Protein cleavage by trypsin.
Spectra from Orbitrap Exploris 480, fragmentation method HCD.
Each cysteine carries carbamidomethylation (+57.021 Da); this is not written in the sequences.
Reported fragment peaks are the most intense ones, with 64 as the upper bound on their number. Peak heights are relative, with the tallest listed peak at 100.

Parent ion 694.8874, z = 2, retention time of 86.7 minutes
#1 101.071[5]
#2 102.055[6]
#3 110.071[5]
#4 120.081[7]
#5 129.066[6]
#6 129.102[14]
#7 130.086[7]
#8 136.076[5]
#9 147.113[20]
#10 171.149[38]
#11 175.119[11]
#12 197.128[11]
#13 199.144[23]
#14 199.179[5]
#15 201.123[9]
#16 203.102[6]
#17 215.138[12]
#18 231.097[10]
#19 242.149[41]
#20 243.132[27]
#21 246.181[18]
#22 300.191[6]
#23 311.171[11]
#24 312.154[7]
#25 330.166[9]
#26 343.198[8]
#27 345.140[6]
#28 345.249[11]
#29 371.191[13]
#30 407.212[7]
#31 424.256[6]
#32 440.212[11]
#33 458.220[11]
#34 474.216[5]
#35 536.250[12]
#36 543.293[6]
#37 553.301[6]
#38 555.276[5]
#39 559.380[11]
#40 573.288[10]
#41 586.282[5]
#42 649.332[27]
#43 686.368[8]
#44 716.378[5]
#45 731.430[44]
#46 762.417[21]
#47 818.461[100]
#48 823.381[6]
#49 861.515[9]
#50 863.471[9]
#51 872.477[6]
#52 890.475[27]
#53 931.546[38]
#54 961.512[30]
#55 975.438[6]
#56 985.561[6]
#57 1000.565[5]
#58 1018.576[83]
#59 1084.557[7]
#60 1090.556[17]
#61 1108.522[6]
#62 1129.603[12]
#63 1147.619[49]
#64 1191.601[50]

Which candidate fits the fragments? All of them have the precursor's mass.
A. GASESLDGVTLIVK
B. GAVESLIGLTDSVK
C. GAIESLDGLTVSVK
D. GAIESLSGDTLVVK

D fits best.

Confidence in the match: almost certain
Marked peaks: {"101.07": "a2", "102.06": "imm. E", "129.07": "b2", "129.10": "y1-H2O", "130.09": "y1-NH3", "147.11": "y1", "197.13": "internal-TL-H2O", "201.12": "internal-SL", "215.14": "internal-TL", "242.15": "b3", "243.13": "internal-IE", "246.18": "y2", "312.15": "internal-IES-H2O", "330.17": "internal-IES", "343.20": "a4", "345.25": "y3", "371.19": "b4", "440.21": "b5-H2O", "458.22": "b5", "553.30": "b6-H2O", "559.38": "y5", "686.37": "precursor-NH3++", "731.43": "y7", "818.46": "y8", "931.55": "y9", "1000.57": "y10-H2O", "1018.58": "y10", "1129.60": "y11-H2O", "1147.62": "y11"}
Probable second peptide in the scan: VVTEAQIIETMR/2 at m/z 695.37, with y1 175.12, b2 199.14, b3 300.19, y4 536.25, y5 649.33, y6 762.42, y7 890.48, y8 961.51, y9 1090.56, y10 1191.60